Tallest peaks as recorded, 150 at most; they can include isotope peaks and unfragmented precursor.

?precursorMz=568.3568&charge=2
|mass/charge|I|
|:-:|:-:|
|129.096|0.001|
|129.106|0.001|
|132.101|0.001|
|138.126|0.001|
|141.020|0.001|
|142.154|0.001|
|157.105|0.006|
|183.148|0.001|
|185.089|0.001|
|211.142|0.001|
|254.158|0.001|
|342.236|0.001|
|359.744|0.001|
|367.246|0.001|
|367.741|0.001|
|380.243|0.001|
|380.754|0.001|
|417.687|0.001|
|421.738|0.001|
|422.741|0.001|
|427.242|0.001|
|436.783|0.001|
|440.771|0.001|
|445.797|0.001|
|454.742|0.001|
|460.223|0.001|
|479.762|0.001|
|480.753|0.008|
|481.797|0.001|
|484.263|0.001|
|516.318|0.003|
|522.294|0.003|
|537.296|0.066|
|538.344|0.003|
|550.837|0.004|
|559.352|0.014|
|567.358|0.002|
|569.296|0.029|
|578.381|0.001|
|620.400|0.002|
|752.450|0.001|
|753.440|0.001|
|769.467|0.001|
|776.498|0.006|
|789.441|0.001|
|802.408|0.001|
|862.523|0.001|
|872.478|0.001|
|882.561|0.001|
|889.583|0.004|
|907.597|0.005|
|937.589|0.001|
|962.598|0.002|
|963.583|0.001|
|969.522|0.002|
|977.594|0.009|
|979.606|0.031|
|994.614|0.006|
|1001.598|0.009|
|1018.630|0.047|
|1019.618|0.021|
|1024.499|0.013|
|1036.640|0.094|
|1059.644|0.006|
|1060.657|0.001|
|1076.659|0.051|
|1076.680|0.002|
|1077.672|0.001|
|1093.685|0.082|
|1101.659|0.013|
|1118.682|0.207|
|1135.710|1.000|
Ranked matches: {"RPLPRRIEV": "90%"}
PTMs: none; Chemical formula: C50H90N18O12; Monoisotopic mass: 1134.6986 Da; Precursor error: +0.4 ppm; Share of listed intensity explained: 63%; Bond coverage: 7 of 8; Protein: TYMS opposite strand protein (TYMSOS, Q8TAI1); Residues: 58-66; Taxon: Homo sapiens
Fragment ions: 254.16: b2, 367.25: b3, 380.24: b6-NH3²⁺, 436.78: b7-NH3²⁺, 481.80: y8-NH3²⁺, 516.32: y4, 559.35: precursor-H2O²⁺, 620.40: b5, 752.45: y6-NH3, 769.47: y6, 776.50: b6, 882.56: y7, 889.58: b7, 979.61: y8, 1001.60: b8-NH3, 1018.63: b8, 1135.71: precursor

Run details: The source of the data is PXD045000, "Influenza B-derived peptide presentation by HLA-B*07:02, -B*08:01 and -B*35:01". Taxonomy: Homo sapiens. The sample: strain: C1R.B*07:02; material: B-lymphoblastoid cells; genotype: transfected with HLA-B*07:02; treatment: uninfected; extract: HLA class I peptides immunopurified with W6/32 antibody; fraction: pool 4. The peptides were measured without protease digestion. The peptides were measured on Q Exactive.